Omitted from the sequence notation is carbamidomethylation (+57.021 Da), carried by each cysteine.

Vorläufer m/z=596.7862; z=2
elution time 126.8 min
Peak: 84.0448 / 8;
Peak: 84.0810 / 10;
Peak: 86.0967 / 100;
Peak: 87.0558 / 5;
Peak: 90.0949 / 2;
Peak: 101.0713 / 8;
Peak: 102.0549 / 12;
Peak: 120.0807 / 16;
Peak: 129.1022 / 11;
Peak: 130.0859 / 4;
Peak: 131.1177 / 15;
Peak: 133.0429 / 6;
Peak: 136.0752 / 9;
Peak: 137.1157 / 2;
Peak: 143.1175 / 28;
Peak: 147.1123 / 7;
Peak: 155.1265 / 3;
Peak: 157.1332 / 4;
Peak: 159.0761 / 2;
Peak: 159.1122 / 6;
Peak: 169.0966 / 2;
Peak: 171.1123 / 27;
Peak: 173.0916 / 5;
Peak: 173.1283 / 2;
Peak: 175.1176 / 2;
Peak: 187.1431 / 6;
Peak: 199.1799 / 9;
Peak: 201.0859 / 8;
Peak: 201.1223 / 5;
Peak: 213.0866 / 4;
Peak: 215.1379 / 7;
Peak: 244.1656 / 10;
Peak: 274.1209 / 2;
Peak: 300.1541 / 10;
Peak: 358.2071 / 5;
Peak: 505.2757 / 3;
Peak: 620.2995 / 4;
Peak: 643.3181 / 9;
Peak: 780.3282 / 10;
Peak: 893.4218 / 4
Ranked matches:
  VAQ[+0.9840]LCDFNPK - 0.99
Chemical formula: C52H81N13O17S; Source protein: Clathrin light chain B (CLTB, P09497); Position in protein: 195-204; Order not shown by the fragments: V1-A2
Peak labels:
Peak: 84.0448 / 8 unassigned;
Peak: 84.0810 / 10 K-NH3 immonium;
Peak: 86.0967 / 100 L/I immonium;
Peak: 87.0558 / 5 N immonium;
Peak: 90.0949 / 2 unassigned;
Peak: 101.0713 / 8 unassigned;
Peak: 102.0549 / 12 unassigned;
Peak: 120.0807 / 16 F immonium;
Peak: 129.1022 / 11 y1-H2O+;
Peak: 130.0859 / 4 y1-NH3+;
Peak: 131.1177 / 15 unassigned;
Peak: 133.0429 / 6 C(cam) immonium;
Peak: 136.0752 / 9 unassigned;
Peak: 137.1157 / 2 unassigned;
Peak: 143.1175 / 28 a2+;
Peak: 147.1123 / 7 y1+;
Peak: 155.1265 / 3 unassigned;
Peak: 157.1332 / 4 unassigned;
Peak: 159.0761 / 2 unassigned;
Peak: 159.1122 / 6 unassigned;
Peak: 169.0966 / 2 unassigned;
Peak: 171.1123 / 27 b2+;
Peak: 173.0916 / 5 int. AQ[+0.9840]-CO;
Peak: 173.1283 / 2 unassigned;
Peak: 175.1176 / 2 unassigned;
Peak: 187.1431 / 6 unassigned;
Peak: 199.1799 / 9 unassigned;
Peak: 201.0859 / 8 int. AQ[+0.9840];
Peak: 201.1223 / 5 unassigned;
Peak: 213.0866 / 4 unassigned;
Peak: 215.1379 / 7 unassigned;
Peak: 244.1656 / 10 y2+;
Peak: 274.1209 / 2 int. LC;
Peak: 300.1541 / 10 b3+;
Peak: 358.2071 / 5 y3+;
Peak: 505.2757 / 3 y4+;
Peak: 620.2995 / 4 y5+;
Peak: 643.3181 / 9 unassigned;
Peak: 780.3282 / 10 y6+;
Peak: 893.4218 / 4 y7+

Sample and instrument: Taxon: Homo sapiens. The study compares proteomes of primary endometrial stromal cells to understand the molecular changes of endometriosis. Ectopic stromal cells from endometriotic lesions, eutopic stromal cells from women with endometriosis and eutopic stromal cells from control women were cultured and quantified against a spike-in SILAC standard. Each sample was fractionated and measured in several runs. The protease here was trypsin. Fragmentation was carried out by HCD.